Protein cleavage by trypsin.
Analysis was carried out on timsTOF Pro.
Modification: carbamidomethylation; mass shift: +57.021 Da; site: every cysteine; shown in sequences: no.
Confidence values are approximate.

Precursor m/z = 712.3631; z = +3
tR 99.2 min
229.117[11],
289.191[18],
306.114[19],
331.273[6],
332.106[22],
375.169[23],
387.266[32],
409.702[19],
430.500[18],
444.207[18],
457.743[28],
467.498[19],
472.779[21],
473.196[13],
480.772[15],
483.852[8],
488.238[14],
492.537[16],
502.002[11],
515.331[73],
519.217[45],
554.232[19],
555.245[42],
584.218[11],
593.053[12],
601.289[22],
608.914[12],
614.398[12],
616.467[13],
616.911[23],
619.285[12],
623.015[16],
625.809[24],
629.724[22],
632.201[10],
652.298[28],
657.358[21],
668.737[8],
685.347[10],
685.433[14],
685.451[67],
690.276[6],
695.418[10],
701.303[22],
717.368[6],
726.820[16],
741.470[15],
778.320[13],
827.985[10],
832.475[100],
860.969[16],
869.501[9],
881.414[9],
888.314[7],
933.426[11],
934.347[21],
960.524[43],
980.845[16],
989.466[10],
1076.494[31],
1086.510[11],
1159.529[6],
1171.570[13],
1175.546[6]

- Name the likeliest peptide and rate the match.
  1) TDINQLFDEVQM(+15.99)AVQLVR - 99%

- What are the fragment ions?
  375.17 → internal VQM(+15.99)
387.27 → y3
444.21 → b4
480.77 → y8 2+
515.33 → y4
555.25 → b5-NH3
614.40 → y5
657.36 → a6
685.35 → b6
685.43 → y6
717.37 → y12-NH3 2+
832.48 → y7
960.52 → y8
1076.49 → b9
1175.55 → b10

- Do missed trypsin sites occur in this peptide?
  Count: 0.